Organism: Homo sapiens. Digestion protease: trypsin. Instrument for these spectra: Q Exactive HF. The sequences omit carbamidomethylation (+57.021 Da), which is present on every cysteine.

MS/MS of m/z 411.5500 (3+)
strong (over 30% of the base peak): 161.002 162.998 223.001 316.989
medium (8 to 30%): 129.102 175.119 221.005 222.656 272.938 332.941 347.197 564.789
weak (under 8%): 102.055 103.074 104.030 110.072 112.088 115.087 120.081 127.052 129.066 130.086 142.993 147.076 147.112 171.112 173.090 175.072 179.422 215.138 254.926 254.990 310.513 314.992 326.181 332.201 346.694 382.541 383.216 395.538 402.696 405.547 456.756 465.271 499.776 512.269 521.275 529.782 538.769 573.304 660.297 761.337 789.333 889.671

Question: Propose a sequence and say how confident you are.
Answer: SSEAREELRR, 0.99

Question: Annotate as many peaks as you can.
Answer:
* 222.656 = y3 2+
* 175.119 = y1
* 564.789 = y9-NH3 2+
* 102.055 = immonium E
* 405.547 = parent-H2O 3+
* 573.304 = y9 2+
* 310.513 = y7 3+
* 147.076 = a2
* 521.275 = y8-NH3 2+
* 456.756 = y7-NH3 2+
* 112.088 = immonium R-NH3
* 382.541 = y9 3+
* 529.782 = y8 2+
* 789.333 = b7
* 175.072 = b2
* 465.271 = y7 2+
* 660.297 = b6